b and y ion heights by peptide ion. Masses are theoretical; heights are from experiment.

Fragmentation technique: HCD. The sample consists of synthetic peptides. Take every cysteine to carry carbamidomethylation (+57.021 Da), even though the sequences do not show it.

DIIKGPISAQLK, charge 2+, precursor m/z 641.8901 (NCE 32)
'147.113','10' (y1)
'229.118','46' (b2)
'260.197','10' (y2)
'342.202','9' (b3)
'378.734','2' (y7²⁺)
'388.255','5' (y3)
'459.293','5' (y4)
'470.297','1' (b4)
'471.293','34' (y9²⁺)
'527.319','8' (b5)
'527.835','14' (y10²⁺)
'546.325','12' (y5)
'584.377','3' (y11²⁺)
'659.409','2' (y6)
'737.456','3' (b7)
'756.461','26' (y7)
'813.483','100' (y8)
'824.488','2' (b8)
'895.525','3' (b9)
'941.578','39' (y9)
'1023.583','6' (b10)
'1054.662','9' (y10)
'1136.667','2' (b11)

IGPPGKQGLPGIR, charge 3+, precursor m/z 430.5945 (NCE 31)
'171.113','11' (b2)
'175.119','10' (y1)
'221.642','28' (y4²⁺)
'268.166','3' (b3)
'288.203','1' (y2)
'339.700','5' (b7²⁺)
'345.224','11' (y3)
'365.218','2' (b4)
'368.211','2' (b8²⁺)
'422.240','2' (b5)
'434.772','4' (y8²⁺)
'442.277','100' (y4)
'463.283','5' (y9²⁺)
'511.809','52' (y10²⁺)
'555.361','3' (y5)
'560.335','38' (y11²⁺)
'588.846','30' (y12²⁺)
'612.383','18' (y6)
'678.393','7' (b7)
'735.415','13' (b8)
'740.441','17' (y7)
'848.499','2' (b9)
'868.536','3' (y8)
'925.558','9' (y9)
'1022.611','25' (y10)

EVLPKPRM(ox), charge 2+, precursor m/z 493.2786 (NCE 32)
'229.118','55' (b2)
'274.155','2' (y4²⁺)
'322.681','42' (y5²⁺)
'342.202','3' (b3)
'379.223','24' (y6²⁺)
'410.756','2' (b7²⁺)
'419.207','24' (y3)
'428.757','3' (y7²⁺)
'547.302','8' (y4)
'644.355','100' (y5)
'757.439','13' (y6)

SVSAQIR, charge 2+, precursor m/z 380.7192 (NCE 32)
'175.119','29' (y1)
'187.108','14' (b2)
'288.203','4' (y2)
'416.262','8' (y3)
'487.299','9' (y4)
'574.331','100' (y5)